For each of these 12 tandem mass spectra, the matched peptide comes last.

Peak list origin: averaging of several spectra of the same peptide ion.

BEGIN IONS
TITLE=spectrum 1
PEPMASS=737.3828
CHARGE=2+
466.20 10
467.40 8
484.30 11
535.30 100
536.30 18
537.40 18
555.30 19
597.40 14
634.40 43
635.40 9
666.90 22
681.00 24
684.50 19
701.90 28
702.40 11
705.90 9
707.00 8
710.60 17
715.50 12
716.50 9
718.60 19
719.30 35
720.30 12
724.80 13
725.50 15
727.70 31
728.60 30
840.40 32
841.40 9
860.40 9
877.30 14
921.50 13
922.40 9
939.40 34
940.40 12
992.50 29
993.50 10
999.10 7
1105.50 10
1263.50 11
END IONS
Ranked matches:
- LPSALDQDVPQYK (99%)
Calculated mass: 1472.7511 Da; Intensity explained: 52%; Bonds covered: 8 of 12; From protein: E3 ubiquitin-protein ligase pub3 (pub3, O14326)
Ions assigned: 535.30 -> y4, 536.30 -> y4 isotope, 597.40 -> b6, 634.40 -> y5, 635.40 -> y5 isotope, 681.00 -> y12++, 725.50 -> b7, 840.40 -> b8, 841.40 -> b8 isotope, 860.40 -> y7-NH3, 921.50 -> b9-H2O, 922.40 -> b9-H2O isotope, 939.40 -> b9, 940.40 -> b9 isotope, 992.50 -> y8, 993.50 -> y8 isotope, 1105.50 -> y9, 1263.50 -> y11

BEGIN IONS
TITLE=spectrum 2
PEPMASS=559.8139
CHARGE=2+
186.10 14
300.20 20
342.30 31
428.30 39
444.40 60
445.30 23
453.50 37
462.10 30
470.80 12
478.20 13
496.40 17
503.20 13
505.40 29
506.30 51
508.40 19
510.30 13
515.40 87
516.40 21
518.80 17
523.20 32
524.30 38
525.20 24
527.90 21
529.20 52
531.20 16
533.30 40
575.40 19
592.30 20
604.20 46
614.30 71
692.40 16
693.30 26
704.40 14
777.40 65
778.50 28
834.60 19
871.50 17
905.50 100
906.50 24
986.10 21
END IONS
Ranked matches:
- NVQYVSPALK (99%)
Calculated mass: 1117.6132 Da; Intensity explained: 47%; Bonds covered: 5 of 9; From protein: Uncharacterized membrane protein C24H6.13 (SPAC24H6.13, Q09766)
Ions assigned: 186.10 -> a2, 342.30 -> b3, 428.30 -> y4, 453.50 -> y8++, 505.40 -> b4, 515.40 -> y5, 516.40 -> y5 isotope, 604.20 -> b5, 614.30 -> y6, 777.40 -> y7, 778.50 -> y7 isotope, 905.50 -> y8, 906.50 -> y8 isotope

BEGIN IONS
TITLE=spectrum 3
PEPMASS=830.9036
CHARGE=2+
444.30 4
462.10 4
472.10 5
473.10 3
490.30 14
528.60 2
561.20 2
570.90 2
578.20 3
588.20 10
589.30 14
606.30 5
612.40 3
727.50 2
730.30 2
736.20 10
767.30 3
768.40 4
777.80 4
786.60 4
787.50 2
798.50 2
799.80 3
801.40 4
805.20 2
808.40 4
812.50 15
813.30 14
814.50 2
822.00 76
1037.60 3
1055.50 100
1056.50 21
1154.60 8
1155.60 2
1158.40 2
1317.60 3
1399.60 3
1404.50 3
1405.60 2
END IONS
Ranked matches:
- QQSYVPEGC(cam)PVATPK (90%)
Calculated mass: 1659.7927 Da; Intensity explained: 75%; Bonds covered: 4 of 14; From protein: Putative holocytochrome-c synthase (SPBC26H8.12, O74794)
Ions assigned: 490.30 -> b4-NH3, 578.20 -> a5, 588.20 -> b5-H2O, 589.30 -> b5-NH3, 606.30 -> b5, 612.40 -> y6, 812.50 -> y8-NH3, 822.00 -> p-H2O++, 1037.60 -> y10-H2O, 1055.50 -> y10, 1056.50 -> y10 isotope, 1154.60 -> y11, 1155.60 -> y11 isotope, 1317.60 -> y12, 1399.60 -> b13-H2O

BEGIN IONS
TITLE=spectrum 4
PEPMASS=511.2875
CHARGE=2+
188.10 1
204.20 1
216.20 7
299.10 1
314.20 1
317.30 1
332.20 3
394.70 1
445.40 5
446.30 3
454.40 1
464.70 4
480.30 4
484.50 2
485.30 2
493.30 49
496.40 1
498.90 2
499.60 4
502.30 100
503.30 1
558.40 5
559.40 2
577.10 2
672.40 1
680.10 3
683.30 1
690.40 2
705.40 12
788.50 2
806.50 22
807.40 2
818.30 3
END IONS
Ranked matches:
- NTTFLIQGK (99%)
Calculated mass: 1020.5604 Da; Intensity explained: 62%; Bonds covered: 5 of 8; From protein: Vigilin 1 (vgl1, O59810)
Ions assigned: 216.20 -> b2, 332.20 -> y3, 502.30 -> p-H2O++, 558.40 -> y5, 690.40 -> b6, 705.40 -> y6, 788.50 -> y7-H2O, 806.50 -> y7, 807.40 -> y7 isotope, 818.30 -> b7

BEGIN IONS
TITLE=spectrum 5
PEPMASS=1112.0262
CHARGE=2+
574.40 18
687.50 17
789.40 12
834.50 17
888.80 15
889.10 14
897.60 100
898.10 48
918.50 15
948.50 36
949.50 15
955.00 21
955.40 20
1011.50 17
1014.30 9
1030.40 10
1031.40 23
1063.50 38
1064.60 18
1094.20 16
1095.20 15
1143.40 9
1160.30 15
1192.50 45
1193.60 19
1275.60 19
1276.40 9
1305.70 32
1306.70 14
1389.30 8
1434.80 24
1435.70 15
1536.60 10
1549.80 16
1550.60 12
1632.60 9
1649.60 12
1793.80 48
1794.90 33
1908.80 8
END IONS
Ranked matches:
- SNLDPFDELEDNFLNEALK (99%)
Calculated mass: 2222.0379 Da; Intensity explained: 80%; Bonds covered: 12 of 18; From protein: ATP-binding cassette transporter abc4 (abc4, Q9P7V2)
Ions assigned: 574.40 -> y5, 687.50 -> y6, 789.40 -> b7, 834.50 -> y7, 897.60 -> y15++, 918.50 -> b8, 948.50 -> y8, 949.50 -> y8 isotope, 955.00 -> y16++, 1011.50 -> y17++, 1031.40 -> b9, 1063.50 -> y9, 1064.60 -> y9 isotope, 1143.40 -> b10-NH3, 1160.30 -> b10, 1192.50 -> y10, 1193.60 -> y10 isotope, 1275.60 -> b11, 1276.40 -> b11 isotope, 1305.70 -> y11, 1306.70 -> y11 isotope, 1434.80 -> y12, 1435.70 -> y12 isotope, 1536.60 -> b13, 1549.80 -> y13, 1632.60 -> b14-NH3, 1649.60 -> b14, 1793.80 -> y15, 1794.90 -> y15 isotope, 1908.80 -> y16

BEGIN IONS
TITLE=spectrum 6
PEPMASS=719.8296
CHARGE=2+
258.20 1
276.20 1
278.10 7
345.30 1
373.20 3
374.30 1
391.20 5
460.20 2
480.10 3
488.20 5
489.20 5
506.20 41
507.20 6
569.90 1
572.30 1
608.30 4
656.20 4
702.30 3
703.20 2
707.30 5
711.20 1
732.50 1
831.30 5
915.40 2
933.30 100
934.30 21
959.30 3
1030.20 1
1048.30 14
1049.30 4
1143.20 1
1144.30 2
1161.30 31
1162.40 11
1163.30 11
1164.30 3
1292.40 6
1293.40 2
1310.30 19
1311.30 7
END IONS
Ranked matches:
- KFDDPEVQSDMK (99%)
Calculated mass: 1437.6446 Da; Intensity explained: 86%; Bonds covered: 7 of 11; From protein: Probable heat shock protein ssa2 (ssa2, O59855)
Ions assigned: 278.10 -> y2, 373.20 -> b3-H2O, 391.20 -> b3, 480.10 -> y4, 488.20 -> b4-H2O, 489.20 -> b4-NH3, 506.20 -> b4, 507.20 -> b4 isotope, 608.30 -> y5, 707.30 -> y6, 831.30 -> b7, 933.30 -> y8, 934.30 -> y8 isotope, 959.30 -> b8, 1048.30 -> y9, 1049.30 -> y9 isotope, 1144.30 -> b10-NH3, 1161.30 -> b10, 1162.40 -> b10 isotope, 1310.30 -> y11, 1311.30 -> y11 isotope

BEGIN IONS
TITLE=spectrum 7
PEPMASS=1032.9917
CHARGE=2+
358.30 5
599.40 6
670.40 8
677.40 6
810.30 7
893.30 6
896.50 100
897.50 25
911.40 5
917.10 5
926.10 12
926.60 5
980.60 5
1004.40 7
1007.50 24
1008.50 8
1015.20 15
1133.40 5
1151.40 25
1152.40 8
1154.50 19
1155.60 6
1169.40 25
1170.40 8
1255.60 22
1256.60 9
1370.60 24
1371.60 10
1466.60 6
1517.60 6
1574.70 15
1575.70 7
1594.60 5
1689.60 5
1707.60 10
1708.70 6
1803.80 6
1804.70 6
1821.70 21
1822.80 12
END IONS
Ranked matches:
- LTFEGFDTEEPEAQLNPK (99%)
Calculated mass: 2063.9688 Da; Intensity explained: 92%; Bonds covered: 12 of 17; From protein: tRNA-aminoacylation cofactor arc1 (SPAC30C2.04, Q9P6K7)
Ions assigned: 358.30 -> y3, 599.40 -> y5, 670.40 -> y6, 677.40 -> b6-H2O, 810.30 -> b7, 893.30 -> b8-H2O, 896.50 -> y8, 897.50 -> y8 isotope, 911.40 -> b8, 917.10 -> y16-H2O++, 926.10 -> y16++, 1007.50 -> y9-H2O, 1008.50 -> y9-H2O isotope, 1151.40 -> b10-H2O, 1152.40 -> b10-H2O isotope, 1154.50 -> y10, 1155.60 -> y10 isotope, 1169.40 -> b10, 1170.40 -> b10 isotope, 1255.60 -> y11, 1256.60 -> y11 isotope, 1370.60 -> y12, 1371.60 -> y12 isotope, 1466.60 -> b13, 1517.60 -> y13, 1574.70 -> y14, 1575.70 -> y14 isotope, 1594.60 -> b14, 1689.60 -> b15-H2O, 1707.60 -> b15, 1708.70 -> b15 isotope, 1803.80 -> b16-H2O, 1821.70 -> b16, 1822.80 -> b16 isotope

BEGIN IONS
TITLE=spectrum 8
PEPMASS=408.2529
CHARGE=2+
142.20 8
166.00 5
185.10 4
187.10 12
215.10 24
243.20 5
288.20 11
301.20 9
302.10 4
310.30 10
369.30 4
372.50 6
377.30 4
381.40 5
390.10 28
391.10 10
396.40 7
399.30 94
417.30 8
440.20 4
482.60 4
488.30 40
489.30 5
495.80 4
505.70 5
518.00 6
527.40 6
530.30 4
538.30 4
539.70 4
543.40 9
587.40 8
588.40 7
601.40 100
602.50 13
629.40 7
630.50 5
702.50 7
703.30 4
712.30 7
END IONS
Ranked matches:
- LTIAELR (99%)
Calculated mass: 814.4913 Da; Intensity explained: 47%; Bonds covered: 5 of 6; From protein: U2 snRNP component prp10 (prp10, Q10178)
Ions assigned: 187.10 -> a2, 215.10 -> b2, 288.20 -> y2, 301.20 -> y5++, 310.30 -> b3-H2O, 417.30 -> y3, 488.30 -> y4, 489.30 -> y4 isotope, 601.40 -> y5, 602.50 -> y5 isotope, 702.50 -> y6

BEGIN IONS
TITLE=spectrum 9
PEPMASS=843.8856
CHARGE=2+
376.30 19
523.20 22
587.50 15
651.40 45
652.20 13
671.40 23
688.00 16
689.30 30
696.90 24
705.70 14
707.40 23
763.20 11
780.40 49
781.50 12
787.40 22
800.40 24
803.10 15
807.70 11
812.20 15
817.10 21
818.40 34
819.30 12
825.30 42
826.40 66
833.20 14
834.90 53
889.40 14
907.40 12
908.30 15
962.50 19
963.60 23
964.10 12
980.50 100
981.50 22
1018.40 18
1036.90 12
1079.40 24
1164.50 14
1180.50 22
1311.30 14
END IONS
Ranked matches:
- LYTETVEAEQM(ox)SNR (99%)
Calculated mass: 1685.7567 Da; Intensity explained: 59%; Bonds covered: 8 of 13; From protein: Nucleoporin nsp1 (nsp1, Q10168)
Ions assigned: 376.30 -> y3, 523.20 -> y4, 651.40 -> y5, 689.30 -> b6-H2O, 707.40 -> b6, 780.40 -> y6, 781.50 -> y6 isotope, 787.40 -> y13++, 818.40 -> b7-H2O, 819.30 -> b7-H2O isotope, 834.90 -> p-H2O++, 889.40 -> b8-H2O, 907.40 -> b8, 962.50 -> y8-H2O, 980.50 -> y8, 981.50 -> y8 isotope, 1018.40 -> b9-H2O, 1079.40 -> y9, 1164.50 -> b10, 1180.50 -> y10

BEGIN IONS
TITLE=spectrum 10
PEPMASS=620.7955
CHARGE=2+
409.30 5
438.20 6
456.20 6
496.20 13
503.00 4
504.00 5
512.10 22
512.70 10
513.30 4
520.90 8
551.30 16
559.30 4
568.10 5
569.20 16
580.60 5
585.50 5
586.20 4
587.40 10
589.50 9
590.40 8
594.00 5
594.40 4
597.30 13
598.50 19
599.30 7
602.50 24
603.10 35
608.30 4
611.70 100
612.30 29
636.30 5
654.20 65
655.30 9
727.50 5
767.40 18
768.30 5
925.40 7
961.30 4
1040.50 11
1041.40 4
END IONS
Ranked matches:
- SIDGTIGTSM(ox)SR (99%)
Calculated mass: 1239.5765 Da; Intensity explained: 56%; Bonds covered: 7 of 11; From protein: Triacylglycerol lipase ptl2 (ptl2, O14115)
Ions assigned: 409.30 -> y3, 456.20 -> b5-H2O, 496.20 -> y4, 520.90 -> y10++, 559.30 -> a6, 569.20 -> b6-H2O, 587.40 -> b6, 597.30 -> y5, 611.70 -> p-H2O++, 636.30 -> y6-H2O, 654.20 -> y6, 655.30 -> y6 isotope, 727.50 -> b8-H2O, 767.40 -> y7, 768.30 -> y7 isotope, 925.40 -> y9, 1040.50 -> y10, 1041.40 -> y10 isotope

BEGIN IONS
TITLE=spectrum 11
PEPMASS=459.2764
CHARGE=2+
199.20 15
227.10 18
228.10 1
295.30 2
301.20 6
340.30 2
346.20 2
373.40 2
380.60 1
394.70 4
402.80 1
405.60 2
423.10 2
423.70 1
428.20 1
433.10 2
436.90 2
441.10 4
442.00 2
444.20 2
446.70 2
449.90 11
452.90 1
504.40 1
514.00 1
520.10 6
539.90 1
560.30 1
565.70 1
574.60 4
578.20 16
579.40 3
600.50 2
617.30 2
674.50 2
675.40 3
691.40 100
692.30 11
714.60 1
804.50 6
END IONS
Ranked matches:
- ILINYPGK (99%)
Calculated mass: 916.5382 Da; Intensity explained: 70%; Bonds covered: 4 of 7; From protein: Squalene epoxidase erg1 (erg1, Q9C1W3)
Ions assigned: 199.20 -> a2, 227.10 -> b2, 301.20 -> y3, 346.20 -> y6++, 578.20 -> y5, 691.40 -> y6, 692.30 -> y6 isotope, 804.50 -> y7

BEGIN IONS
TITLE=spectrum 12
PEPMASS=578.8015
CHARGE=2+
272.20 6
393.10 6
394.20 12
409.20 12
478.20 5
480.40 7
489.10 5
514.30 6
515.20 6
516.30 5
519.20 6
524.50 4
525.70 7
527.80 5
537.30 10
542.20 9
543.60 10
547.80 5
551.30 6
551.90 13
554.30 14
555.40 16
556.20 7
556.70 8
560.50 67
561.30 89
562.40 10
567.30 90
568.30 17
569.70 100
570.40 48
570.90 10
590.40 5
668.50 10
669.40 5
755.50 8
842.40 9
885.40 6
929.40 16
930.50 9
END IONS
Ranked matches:
- LNSSSTPPTPR (99%)
Calculated mass: 1155.5884 Da; Intensity explained: 41%; Bonds covered: 6 of 10; From protein: GTPase-activating protein gyp7 (gyp7, Q9UUH7)
Ions assigned: 272.20 -> y2, 489.10 -> b5, 567.30 -> y5, 568.30 -> y5 isotope, 569.70 -> p-H2O++, 590.40 -> b6, 668.50 -> y6, 755.50 -> y7, 842.40 -> y8, 885.40 -> b9, 929.40 -> y9, 930.50 -> y9 isotope

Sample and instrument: Sample: Schizosaccharomyces pombe. Fragmentation technique: CID. Fragment tolerance: 0.5 m/z.